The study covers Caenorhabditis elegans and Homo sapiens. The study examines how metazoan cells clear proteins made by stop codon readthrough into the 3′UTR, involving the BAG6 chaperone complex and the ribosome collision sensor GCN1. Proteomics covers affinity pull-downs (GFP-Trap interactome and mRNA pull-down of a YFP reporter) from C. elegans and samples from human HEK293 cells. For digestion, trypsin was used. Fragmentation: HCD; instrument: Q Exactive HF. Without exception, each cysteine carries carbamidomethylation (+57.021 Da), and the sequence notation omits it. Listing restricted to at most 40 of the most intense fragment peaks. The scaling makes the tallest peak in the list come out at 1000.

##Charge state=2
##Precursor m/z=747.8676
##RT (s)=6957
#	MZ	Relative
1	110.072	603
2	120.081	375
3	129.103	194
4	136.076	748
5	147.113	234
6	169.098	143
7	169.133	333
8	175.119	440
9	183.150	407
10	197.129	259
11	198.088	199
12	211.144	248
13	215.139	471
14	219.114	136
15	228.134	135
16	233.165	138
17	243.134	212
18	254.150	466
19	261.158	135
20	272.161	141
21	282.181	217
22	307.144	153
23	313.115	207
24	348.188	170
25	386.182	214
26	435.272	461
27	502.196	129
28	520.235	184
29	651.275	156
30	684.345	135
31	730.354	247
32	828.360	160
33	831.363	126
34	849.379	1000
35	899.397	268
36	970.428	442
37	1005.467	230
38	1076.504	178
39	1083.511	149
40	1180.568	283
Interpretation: ASLFAGVPTMGDSNK, confident, 99%
Modified residues: none | Calculated mass: 1493.7184 Da | Error: +1.5 ppm | Bond coverage: 9 of 14 | Protein: Surfeit locus protein 4 homolog (sft-4, Q18864) | Organism: Caenorhabditis elegans | Residues whose order the peaks leave open: A1-L3, G6-V7, P8-T9, G11-D12
Matched peaks: 147.113 [y1 +K]; 261.158 [y2 +N]; 348.188 [y3 +S]; 520.235 [y5 +GD]; 651.275 [y6 +M]; 849.379 [y8 +PT]; 1005.467 [y10 +GV]; 1076.504 [y11 +A]; 272.161 [b3 +ASL]; 129.103 [y1-H2O]; 831.363 [y8-H2O]; 254.150 [b3-H2O]; 228.134 [int(AGV)]; 502.196 [int(PTMGD)]; 120.081 [F immonium]